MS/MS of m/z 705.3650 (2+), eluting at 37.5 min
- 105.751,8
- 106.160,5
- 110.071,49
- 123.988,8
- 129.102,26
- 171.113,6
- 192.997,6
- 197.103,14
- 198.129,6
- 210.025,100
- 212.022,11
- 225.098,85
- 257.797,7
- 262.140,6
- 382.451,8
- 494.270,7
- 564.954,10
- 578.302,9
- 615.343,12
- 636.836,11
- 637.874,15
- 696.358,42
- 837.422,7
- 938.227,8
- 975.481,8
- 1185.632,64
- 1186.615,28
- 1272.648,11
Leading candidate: HSPLTQMGPAKDK (0.90)
Modified residues: none
Explained intensity: 57%
Cleavages seen: 5 of 12
Species: Homo sapiens
Measured neutral mass: 1408.715 Da
Stretches of unproven order: P3-L4, T5-M7, G8-K11, D12-K13
Labelled peaks:
  110.071 immonium H
  129.102 y1-H2O
  197.103 a2
  225.098 b2
  262.140 y2
  615.343 y6
  636.836 y12 2+
  696.358 p-H2O 2+
  975.481 y9
  1185.632 y11
  1272.648 y12

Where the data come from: Species listed for the study: Homo sapiens and Mus musculus. Digestion: trypsin. Instrument = Q Exactive.